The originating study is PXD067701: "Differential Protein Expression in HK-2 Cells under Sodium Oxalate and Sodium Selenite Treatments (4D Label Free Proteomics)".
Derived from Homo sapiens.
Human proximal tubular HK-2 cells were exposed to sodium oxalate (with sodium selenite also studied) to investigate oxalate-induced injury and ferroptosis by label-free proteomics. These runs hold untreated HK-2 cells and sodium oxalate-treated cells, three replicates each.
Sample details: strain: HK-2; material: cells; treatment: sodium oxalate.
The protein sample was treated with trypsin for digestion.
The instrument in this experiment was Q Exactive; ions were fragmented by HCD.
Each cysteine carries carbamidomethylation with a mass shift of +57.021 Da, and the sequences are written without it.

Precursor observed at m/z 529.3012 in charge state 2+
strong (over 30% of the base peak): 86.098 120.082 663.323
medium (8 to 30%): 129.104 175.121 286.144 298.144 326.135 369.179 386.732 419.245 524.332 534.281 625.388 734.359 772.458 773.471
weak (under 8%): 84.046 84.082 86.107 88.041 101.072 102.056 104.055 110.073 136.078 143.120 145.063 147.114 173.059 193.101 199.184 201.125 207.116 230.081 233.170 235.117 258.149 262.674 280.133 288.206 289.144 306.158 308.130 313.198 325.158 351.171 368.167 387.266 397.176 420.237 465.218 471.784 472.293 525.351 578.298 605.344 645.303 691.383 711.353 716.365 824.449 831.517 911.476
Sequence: DGLFTHVLR
Probability: 0.99
Modified residues: none
Molecular formula: C48H76N14O13
Monoisotopic mass: 1056.5716 Da
Bond coverage: 7 of 8
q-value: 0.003
From protein: Cytoplasmic dynein 1 heavy chain 1 (DYNC1H1, Q14204)
Position in protein: 2277-2285
Neutral mass: 1056.588 Da
Marked peaks: 86.098 L/I immonium | 120.082 F immonium | 772.458 y6 | 625.388 y5 | 175.121 y1 | 524.332 y4 | 286.144 b3 | 386.732 y6^2 | 262.674 y4^2 | 258.149 a3 | 313.198 y5^2 | 110.073 H immonium | 88.041 a1 | 288.206 y2 | 173.059 b2 | 471.784 y8^2 | 145.063 a2